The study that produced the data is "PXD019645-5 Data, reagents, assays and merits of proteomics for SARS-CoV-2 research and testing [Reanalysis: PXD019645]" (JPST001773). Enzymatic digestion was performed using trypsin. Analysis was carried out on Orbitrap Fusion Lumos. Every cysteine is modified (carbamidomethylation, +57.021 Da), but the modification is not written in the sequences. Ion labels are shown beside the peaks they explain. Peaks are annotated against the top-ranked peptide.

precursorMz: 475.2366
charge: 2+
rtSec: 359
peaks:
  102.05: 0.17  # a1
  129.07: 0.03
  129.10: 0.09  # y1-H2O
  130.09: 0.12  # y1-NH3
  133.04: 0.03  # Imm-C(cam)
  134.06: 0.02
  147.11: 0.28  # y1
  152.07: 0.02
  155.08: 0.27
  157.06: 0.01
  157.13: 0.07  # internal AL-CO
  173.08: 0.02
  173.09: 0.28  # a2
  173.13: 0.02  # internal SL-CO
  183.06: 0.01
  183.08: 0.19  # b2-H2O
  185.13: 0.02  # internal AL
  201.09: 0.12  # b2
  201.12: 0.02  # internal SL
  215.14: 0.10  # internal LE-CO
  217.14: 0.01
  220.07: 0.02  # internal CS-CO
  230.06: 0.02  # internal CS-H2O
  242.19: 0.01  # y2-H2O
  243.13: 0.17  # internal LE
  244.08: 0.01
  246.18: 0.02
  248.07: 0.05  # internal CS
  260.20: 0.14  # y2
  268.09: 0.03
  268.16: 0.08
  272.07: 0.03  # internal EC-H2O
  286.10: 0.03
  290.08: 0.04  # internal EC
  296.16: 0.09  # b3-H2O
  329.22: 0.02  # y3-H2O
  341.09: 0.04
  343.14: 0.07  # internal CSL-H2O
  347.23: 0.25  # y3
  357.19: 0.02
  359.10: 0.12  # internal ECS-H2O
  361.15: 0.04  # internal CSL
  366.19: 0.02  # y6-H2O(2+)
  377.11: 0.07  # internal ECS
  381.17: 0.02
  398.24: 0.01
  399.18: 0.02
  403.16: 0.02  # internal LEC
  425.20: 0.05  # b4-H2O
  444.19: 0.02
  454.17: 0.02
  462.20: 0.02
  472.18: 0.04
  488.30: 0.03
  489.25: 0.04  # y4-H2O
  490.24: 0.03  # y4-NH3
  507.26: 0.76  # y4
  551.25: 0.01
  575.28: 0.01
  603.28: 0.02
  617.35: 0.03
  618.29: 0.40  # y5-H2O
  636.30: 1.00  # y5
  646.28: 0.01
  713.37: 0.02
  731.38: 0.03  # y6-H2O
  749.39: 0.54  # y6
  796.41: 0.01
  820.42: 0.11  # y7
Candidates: {"EALECSLK": "confident, 99%"}
Theoretical neutral mass: 948.4586 Da
Error: +0.0 ppm
Matched intensity: 86%
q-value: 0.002
Residues the ladder does not order: none